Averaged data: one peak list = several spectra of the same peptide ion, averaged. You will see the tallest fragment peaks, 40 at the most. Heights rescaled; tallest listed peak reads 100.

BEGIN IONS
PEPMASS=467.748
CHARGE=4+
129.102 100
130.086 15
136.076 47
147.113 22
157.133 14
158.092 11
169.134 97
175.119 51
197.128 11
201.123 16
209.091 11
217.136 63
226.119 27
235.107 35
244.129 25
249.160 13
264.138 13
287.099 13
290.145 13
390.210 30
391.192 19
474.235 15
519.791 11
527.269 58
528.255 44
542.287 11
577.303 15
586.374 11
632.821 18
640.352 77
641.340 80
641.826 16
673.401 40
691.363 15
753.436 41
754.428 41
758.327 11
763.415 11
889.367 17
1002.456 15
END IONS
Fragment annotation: y1 at 175.119 | y3 at 390.210 | y4 at 527.269 | y4^2 at 264.138 | y5 at 640.352 | y6 at 753.436 | b9 at 1002.456 | y1-17 at 158.092 | y11-17^2 at 632.821 | a2 at 217.136 | int. N[Deamidated]GN at 287.099 | int. MDKV at 474.235
Top candidate: LMDKVEN[Deamidated]GNIILHTNR
Estimated confidence: 0.45
Could also be: LMDKVENGN[Deamidated]IILHTNR - 0.45
The site of the modification is ambiguous.
From protein: Thioredoxin reductase (trxB, P0A9P4)
Position in protein: 191-206

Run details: Material from Escherichia coli was analysed. The method of fragmentation was HCD.